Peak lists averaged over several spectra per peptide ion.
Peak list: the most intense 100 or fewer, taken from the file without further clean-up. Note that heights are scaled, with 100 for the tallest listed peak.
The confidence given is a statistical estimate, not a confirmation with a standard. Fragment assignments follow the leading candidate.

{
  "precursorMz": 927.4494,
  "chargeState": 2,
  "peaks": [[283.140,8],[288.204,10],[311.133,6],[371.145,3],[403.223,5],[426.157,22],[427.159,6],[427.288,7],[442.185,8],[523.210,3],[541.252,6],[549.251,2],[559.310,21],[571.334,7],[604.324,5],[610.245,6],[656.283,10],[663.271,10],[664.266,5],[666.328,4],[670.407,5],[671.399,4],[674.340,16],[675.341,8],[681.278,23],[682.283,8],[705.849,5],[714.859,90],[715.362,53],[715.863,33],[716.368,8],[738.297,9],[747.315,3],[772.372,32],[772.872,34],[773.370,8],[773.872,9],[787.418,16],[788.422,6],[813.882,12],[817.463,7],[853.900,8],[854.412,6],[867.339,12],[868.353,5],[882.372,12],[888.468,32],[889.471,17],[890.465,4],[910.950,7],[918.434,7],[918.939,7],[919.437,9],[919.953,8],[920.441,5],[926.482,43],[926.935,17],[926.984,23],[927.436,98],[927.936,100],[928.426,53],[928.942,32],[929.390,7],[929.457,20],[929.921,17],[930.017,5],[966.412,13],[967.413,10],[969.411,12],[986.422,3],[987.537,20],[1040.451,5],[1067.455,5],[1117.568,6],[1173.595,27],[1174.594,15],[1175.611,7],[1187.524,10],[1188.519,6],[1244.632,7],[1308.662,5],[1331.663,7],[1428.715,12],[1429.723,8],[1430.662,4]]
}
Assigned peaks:
403.22  y3
559.31  y5
674.34  y6
787.42  y7
888.47  y8
987.54  y9
1173.60  y11
1244.63  y12
1331.66  y13
666.33  y13^2
1428.72  y14
714.86  y14^2
772.37  y15^2
853.90  y16^2
311.13  b2
426.16  b3
523.21  b4
610.25  b5
681.28  b6
738.30  b7
867.34  b8
966.41  b9
1067.46  b10
705.85  y14-H2O^2
663.27  b6-H2O
283.14  a2
918.43  precursor-H2O^2
927.44  precursor^2
371.15  internal DPSA
442.19  internal PSAGE
541.25  internal PSAGEV
427.16  b3 M+1
664.27  b6-H2O M+1
675.34  y6 M+1
682.28  b6 M+1
715.36  y14^2 M+1
715.86  y14^2 M+2
716.37  y14^2 M+3
772.87  y15^2 M+1
773.37  y15^2 M+2
773.87  y15^2 M+3
788.42  y7 M+1
854.41  y16^2 M+1
868.35  b8 M+1
889.47  y8 M+1
890.47  y8 M+2
918.94  precursor-H2O^2 M+1
919.44  precursor-H2O^2 M+2
919.95  precursor-H2O^2 M+3
927.94  precursor^2 M+1
928.43  precursor^2 M+2
928.94  precursor^2 M+3
967.41  b9 M+1
1174.59  y11 M+1
1175.61  y11 M+2
1429.72  y14 M+1
Top candidate: FYDPSAGEVTLDGVDIR, 99%
Mods: none; Elemental formula: C82H124N20O29; Share of listed intensity explained: 78%; Cleavages seen: 13 of 16; Order not shown by the fragments: G13-V14, D15-R17

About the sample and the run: Species of origin: Zea mays. Frag. method: CID.